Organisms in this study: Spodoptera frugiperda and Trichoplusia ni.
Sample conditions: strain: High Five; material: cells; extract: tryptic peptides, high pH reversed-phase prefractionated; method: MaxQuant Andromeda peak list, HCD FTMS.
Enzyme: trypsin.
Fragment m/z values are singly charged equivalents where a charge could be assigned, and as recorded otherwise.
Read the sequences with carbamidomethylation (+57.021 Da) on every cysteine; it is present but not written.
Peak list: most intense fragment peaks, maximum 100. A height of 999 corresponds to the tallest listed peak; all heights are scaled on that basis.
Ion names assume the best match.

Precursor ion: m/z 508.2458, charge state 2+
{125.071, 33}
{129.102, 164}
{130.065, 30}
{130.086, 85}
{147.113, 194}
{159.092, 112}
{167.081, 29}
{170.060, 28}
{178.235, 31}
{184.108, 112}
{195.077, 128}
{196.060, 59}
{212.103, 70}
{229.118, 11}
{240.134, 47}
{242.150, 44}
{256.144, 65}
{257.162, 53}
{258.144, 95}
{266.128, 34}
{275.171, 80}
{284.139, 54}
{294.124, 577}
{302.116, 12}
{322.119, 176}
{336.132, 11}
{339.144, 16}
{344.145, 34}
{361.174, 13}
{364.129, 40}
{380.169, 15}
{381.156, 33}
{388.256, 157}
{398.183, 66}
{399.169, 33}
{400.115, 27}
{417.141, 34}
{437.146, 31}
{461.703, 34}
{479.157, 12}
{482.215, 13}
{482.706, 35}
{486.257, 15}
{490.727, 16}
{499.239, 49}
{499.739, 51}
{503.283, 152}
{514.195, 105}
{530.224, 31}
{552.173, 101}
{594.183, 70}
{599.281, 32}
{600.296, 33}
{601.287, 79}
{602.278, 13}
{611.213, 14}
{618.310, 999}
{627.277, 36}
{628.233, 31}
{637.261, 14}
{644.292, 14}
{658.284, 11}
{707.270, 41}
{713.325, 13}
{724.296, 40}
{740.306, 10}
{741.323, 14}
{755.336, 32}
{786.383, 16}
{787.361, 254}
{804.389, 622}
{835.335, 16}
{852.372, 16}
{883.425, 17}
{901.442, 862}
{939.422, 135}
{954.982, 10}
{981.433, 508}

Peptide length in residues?
Residue count: 8.

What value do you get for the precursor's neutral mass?
Taking the proton mass 1.00728 off the m/z and then multiplying by 2 gives 1014.477 Da.

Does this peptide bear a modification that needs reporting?
No, nothing to report.

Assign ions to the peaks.
y1 at 147.113, y2 at 275.171, y3 at 388.256, y4 at 503.283, y5 at 618.310, y6 at 804.389, y7 at 901.442, b2 at 212.103, b3 at 398.183, b5 at 628.233, b6 at 741.323, y1-H2O at 129.102, y1-NH3 at 130.086, y2-H2O at 257.162, y2-NH3 at 258.144, y4-NH3 at 486.257, y5-H2O at 600.296, y5-NH3 at 601.287, y6-H2O at 786.383, y6-NH3 at 787.361, y7-H2O at 883.425, b2-NH3 at 195.077, b3-H2O at 380.169, b3-NH3 at 381.156, b5-NH3 at 611.213, b6-NH3 at 724.296, a2 at 184.108, a6 at 713.325, precursor-H2O 2+ at 499.239, DL internal at 229.118, LQ internal at 242.150, PW-CO internal at 256.144, PW internal at 284.139, WD internal at 302.116, DDL internal at 344.145, PWD internal at 399.169, WDD internal at 417.141, PWDD internal at 514.195, WDDL internal at 530.224, PWDDL internal at 627.277, PWDDLQ internal at 755.336, Imm-W at 159.092, precursor-H2O 2+ isotope at 499.739

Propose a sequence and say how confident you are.
NPWDDLQK [very high]